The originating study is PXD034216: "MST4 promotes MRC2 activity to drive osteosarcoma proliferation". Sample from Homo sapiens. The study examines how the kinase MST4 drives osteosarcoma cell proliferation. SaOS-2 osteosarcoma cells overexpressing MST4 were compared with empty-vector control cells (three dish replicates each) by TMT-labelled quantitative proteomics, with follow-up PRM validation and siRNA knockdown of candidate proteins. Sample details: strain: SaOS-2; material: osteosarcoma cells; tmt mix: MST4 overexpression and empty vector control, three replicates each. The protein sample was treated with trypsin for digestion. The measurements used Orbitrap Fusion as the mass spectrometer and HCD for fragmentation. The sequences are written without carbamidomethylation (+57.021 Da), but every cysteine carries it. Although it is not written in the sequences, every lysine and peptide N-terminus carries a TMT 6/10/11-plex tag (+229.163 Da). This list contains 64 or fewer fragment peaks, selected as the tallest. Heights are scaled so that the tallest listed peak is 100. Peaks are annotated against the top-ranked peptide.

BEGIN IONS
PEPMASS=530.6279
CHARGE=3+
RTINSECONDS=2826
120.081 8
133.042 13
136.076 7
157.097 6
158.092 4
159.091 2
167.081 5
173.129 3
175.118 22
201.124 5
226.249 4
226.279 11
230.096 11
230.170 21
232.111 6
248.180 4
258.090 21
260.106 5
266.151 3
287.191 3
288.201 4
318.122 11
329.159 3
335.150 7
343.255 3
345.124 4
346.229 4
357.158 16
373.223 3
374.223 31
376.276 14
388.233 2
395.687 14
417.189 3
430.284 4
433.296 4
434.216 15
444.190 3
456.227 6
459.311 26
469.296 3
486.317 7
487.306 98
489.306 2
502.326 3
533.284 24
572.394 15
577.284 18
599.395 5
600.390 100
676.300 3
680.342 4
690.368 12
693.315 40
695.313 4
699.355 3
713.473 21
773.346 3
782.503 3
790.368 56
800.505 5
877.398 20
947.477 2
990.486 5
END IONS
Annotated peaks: 133.042 -> imm(C(cam)) | 158.092 -> y1-NH3 | 173.129 -> internal-SI-CO | 175.118 -> y1 | 201.124 -> internal-SI | 230.096 -> internal-PC-CO | 230.170 -> cleaved tag | 232.111 -> internal-CV-CO | 258.090 -> internal-PC | 260.106 -> internal-CV | 287.191 -> b1 | 318.122 -> y2-NH3 | 335.150 -> y2 | 345.124 -> internal-SPC | 346.229 -> a2 | 357.158 -> internal-PCV | 374.223 -> b2 | 395.687 -> y6^2 | 417.189 -> y3-NH3 | 434.216 -> y3 | 444.190 -> internal-SPCV | 456.227 -> internal-PCVV | 459.311 -> a3 | 469.296 -> b3-H2O | 487.306 -> b3 | 533.284 -> y4 | 572.394 -> a4 | 600.390 -> b4 | 693.315 -> y5 | 713.473 -> b5 | 773.346 -> y6-NH3 | 790.368 -> y6 | 800.505 -> b6 | 877.398 -> y7 | 990.486 -> y8
Hits:
* GSIIISPCVVCR - almost certain, 99%
Modified residues: only the fixed ones | Chemical formula: C65[13C]4H121N18[15N]O19S2 | Monoisotopic mass: 1588.8632 Da | Share of listed intensity explained: 81% | Bond coverage: 11 of 11 | Taxon: Homo sapiens | Residues whose order the peaks leave open: none